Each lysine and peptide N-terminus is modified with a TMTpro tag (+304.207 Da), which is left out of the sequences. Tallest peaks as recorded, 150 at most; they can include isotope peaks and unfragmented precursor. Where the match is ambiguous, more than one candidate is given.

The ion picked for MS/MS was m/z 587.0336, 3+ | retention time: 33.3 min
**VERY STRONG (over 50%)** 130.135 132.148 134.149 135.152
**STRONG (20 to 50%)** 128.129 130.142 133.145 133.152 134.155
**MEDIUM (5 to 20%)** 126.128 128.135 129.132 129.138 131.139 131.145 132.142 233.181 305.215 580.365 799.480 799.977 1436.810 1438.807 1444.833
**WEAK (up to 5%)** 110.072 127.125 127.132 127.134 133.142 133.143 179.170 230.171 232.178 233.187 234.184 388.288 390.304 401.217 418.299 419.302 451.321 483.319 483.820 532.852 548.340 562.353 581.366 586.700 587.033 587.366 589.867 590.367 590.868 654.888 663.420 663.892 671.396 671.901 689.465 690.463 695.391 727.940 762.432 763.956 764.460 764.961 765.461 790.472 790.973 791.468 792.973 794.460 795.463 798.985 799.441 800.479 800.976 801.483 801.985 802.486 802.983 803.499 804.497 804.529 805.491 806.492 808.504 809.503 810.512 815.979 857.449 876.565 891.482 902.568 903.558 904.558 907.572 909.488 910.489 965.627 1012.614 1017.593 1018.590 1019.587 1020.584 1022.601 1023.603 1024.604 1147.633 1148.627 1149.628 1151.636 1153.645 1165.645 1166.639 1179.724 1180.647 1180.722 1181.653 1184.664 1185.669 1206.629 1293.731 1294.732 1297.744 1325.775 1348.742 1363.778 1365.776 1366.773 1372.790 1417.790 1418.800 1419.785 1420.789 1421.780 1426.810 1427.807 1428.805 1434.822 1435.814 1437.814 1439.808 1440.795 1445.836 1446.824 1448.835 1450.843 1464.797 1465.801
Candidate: IKDVDEK
ID confidence: 0.99
Runners-up: n/a
Calculated monoisotopic mass: 1758.0709 Da; Share of listed intensity explained: 79%; Bonds covered: 6 of 6; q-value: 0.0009; Organism: Mus musculus; Observed mass: 1758.079 Da; Order not shown by the fragments: none
Peak assignments: 451.321 y1 | 580.365 y2 | 695.391 y3 | 794.460 y4 | 909.488 y5 | 671.396 y6²⁺ | 418.299 b1 | 965.627 b3 | 483.319 b3²⁺ | 532.852 b4²⁺ | 1179.724 b5 | 590.367 b5²⁺ | 654.888 b6²⁺ | 562.353 y2-H2O | 891.482 y5-H2O | 390.304 a1 | 587.033 precursor³⁺ | 762.432 int. KDVD | 305.215 tag ion | 126.128 reporter ion | 127.125 reporter ion | 127.132 reporter ion | 127.134 reporter ion | 128.129 reporter ion | 128.135 reporter ion | 129.132 reporter ion | 129.138 reporter ion | 130.135 reporter ion | 130.142 reporter ion | 131.139 reporter ion | 131.145 reporter ion | 132.142 reporter ion | 132.148 reporter ion | 133.142 reporter ion | 133.143 reporter ion | 133.145 reporter ion | 133.152 reporter ion | 134.149 reporter ion | 134.155 reporter ion | 135.152 reporter ion | 419.302 b1 13C | 483.820 b3²⁺ 13C | 581.366 y2 13C | 587.366 precursor³⁺ 13C | 590.868 b5²⁺ 13C | 795.463 y4 13C | 910.489 y5 13C | 1180.722 b5 13C

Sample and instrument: This sample is of Mus musculus origin. Tissue fractions run on short SDS gels, in-gel trypsin digestion, 18-plex TMT labeling, pooled, basic pH reverse phase fractionation, nano C18 90 min gradient, Q Exactive HF data-dependent acquisition with HCD. Sample details: material: heart tissue; fraction: 40. Proteins were subjected to digestion with trypsin. Setup: Q Exactive HF, HCD.